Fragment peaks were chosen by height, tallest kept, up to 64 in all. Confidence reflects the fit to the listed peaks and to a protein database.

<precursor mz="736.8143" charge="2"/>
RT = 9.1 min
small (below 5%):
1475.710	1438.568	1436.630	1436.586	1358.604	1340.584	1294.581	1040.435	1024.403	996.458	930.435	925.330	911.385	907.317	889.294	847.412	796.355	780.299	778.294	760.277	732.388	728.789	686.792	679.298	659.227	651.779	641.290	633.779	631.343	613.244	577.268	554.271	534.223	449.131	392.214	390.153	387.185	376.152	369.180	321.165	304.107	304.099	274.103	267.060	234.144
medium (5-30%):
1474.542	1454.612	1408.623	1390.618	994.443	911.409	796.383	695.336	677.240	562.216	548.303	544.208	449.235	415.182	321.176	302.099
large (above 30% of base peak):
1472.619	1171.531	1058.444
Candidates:
1. DGEIM[Oxidation]DTM[Oxidation]VGASSK (0.99)
Molecular formula: C57H97N15O26S2
Precursor mass error: -2.0 ppm
Share of listed intensity explained: 79%
Bonds covered: 11 of 13
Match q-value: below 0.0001
Organism: Akkermansia muciniphila
Neutral mass: 1471.614 Da
Stretches of unproven order: G2-E3, S13-K14
What each peak is: precursor at 1472.619 | y11 at 1171.531 | y10 at 1058.444 | b3 at 302.099 | y5 at 449.235 | y9 at 911.409 | y6 at 548.303 | y3 at 321.176 | b4 at 415.182 | b5 at 562.216 | y8 at 796.383 | y10-CH4SO at 994.443 | b6 at 677.240 | b5-H2O at 544.208 | y7 at 695.336 | y9-CH4SO at 847.412 | b7 at 778.294 | a4 at 387.185 | y10-H2O at 1040.435 | y11-H2O(2+) at 577.268 | a5 at 534.223 | y2 at 234.144 | IM[Oxidation]D internal at 376.152 | b9 at 1024.403 | y13-NH3 at 1340.584 | b8 at 925.330 | y4 at 392.214 | a3 at 274.103 | b8-H2O at 907.317 | b6-CH4SO at 613.244 | b6-H2O at 659.227 | y7-CH4SO at 631.343 | y8-CH4SO at 732.388 | b7-H2O at 760.277 | y13(2+) at 679.298

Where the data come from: The sample is from Akkermansia muciniphila ATCC BAA-835. Experimental condition: strain: ATCC BAA-835; treatment: monoculture; medium: BHI base medium; material: cell pellet; time: 24 h. The proteins underwent trypsin digestion. Spectrometer: timsTOF Pro.